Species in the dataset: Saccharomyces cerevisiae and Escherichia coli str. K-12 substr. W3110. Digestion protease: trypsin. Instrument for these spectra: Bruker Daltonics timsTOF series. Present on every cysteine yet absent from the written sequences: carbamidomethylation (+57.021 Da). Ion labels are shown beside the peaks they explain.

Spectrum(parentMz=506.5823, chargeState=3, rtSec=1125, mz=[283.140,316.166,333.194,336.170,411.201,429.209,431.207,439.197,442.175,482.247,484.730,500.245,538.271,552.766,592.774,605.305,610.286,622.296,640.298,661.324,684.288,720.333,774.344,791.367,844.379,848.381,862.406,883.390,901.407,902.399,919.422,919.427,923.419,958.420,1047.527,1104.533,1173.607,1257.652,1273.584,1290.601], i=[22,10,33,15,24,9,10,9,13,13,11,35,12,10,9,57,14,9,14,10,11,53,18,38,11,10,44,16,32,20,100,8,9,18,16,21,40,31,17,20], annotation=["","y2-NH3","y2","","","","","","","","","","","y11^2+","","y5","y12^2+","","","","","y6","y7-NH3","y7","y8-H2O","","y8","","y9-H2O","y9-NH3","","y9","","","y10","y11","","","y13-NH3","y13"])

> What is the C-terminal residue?
Lysine [K].

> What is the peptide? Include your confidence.
1. NLADGKGAADGTNWK | 0.99